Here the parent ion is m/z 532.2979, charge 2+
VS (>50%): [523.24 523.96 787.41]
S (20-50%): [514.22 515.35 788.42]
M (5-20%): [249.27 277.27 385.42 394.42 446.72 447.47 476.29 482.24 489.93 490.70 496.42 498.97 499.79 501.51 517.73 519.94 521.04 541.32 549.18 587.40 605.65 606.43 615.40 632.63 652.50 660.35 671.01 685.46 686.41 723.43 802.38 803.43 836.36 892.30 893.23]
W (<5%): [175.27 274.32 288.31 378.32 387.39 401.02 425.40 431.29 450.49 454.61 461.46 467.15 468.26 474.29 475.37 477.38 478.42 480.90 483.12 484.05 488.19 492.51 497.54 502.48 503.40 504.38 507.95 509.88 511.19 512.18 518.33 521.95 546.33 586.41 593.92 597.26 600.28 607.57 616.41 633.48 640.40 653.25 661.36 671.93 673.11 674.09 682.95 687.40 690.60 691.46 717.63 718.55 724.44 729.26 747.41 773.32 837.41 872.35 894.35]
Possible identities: {"YLTANNLVR": 0.99}
PTMs: none; Elemental formula: C47H78N14O14; Precursor error: -0.9 ppm; Matched intensity: 38%; Bonds covered: 6 of 8; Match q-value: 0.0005; Protein: Thioredoxin reductase (CHLRE_01g054150v5, A0A2K3E888); Location: 365-373; Species: Chlamydomonas reinhardtii; Precursor neutral mass: 1062.581 Da
Annotated peaks: [(523.24, "precursor-18^2+"), (787.41, "y7"), (788.42, "y7 isotope"), (249.27, "a2"), (277.27, "b2"), (686.41, "y6"), (615.40, "y5"), (385.42, "y7-18^2+"), (394.42, "y7^2+"), (660.35, "b6-17"), (378.32, "b3"), (431.29, "b4-18"), (687.40, "y6 isotope"), (175.27, "y1"), (274.32, "y2"), (387.39, "y3"), (616.41, "y5 isotope"), (546.33, "b5-17")]

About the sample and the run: Organism(s): Chlamydomonas reinhardtii. The sample: run type: fraction series; material: whole cells; fraction: 50. Proteolytic enzyme: trypsin. Fragmentation method: CID. Fragment m/z values are accurate only to about 0.5.